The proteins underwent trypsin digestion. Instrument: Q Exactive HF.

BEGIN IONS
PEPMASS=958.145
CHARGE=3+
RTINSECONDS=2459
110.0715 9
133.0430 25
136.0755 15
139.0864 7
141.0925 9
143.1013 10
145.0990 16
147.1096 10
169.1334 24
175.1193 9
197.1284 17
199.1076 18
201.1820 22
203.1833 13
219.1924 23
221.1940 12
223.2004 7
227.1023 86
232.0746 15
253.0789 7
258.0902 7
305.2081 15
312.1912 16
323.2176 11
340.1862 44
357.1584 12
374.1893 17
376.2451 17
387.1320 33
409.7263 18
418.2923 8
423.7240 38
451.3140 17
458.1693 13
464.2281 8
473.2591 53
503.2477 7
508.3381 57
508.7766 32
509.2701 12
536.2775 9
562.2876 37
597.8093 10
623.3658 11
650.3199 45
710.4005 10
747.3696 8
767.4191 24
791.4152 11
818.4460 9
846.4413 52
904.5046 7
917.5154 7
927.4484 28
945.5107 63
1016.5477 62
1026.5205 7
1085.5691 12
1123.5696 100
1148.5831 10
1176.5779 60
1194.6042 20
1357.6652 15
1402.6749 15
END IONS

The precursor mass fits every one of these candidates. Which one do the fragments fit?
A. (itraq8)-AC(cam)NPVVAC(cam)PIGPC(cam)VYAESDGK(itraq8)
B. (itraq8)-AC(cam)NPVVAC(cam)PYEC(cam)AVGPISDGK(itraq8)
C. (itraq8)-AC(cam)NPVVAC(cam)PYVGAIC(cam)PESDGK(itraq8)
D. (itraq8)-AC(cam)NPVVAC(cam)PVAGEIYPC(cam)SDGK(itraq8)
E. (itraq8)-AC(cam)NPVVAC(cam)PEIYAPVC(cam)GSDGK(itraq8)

Select E ((itraq8)-AC(cam)NPVVAC(cam)PEIYAPVC(cam)GSDGK(itraq8)). How many b and y ions does each candidate match? 13 for A, 13 for B, 13 for C, 13 for D and 22 for E.

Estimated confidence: almost certain
Ion assignments: 133.0430 = Imm-C(cam); 136.0755 = Imm-Y; 169.1334 = PV-CO internal; 197.1284 = PV internal; 199.1076 = PE-CO internal; 227.1023 = PE internal; 232.0746 = AC(cam) internal; 258.0902 = C(cam)P internal; 340.1862 = PEI internal; 357.1584 = PVC(cam) internal; 376.2451 = b1; 387.1320 = C(cam)PE internal; 451.3140 = y1; 458.1693 = AC(cam)PE internal; 464.2281 = y6++; 503.2477 = PEIY internal; 508.3381 = y2; 536.2775 = b2; 562.2876 = y8++; 597.8093 = y9++; 623.3658 = y3; 650.3199 = b3; 710.4005 = y4; 747.3696 = b4; 767.4191 = y5; 818.4460 = a5; 846.4413 = b5; 917.5154 = a6; 927.4484 = y6; 945.5107 = b6; 1016.5477 = b7; 1026.5205 = y7; 1123.5696 = y8; 1148.5831 = a8; 1176.5779 = b8; 1194.6042 = y9; 1357.6652 = y10; 1402.6749 = b10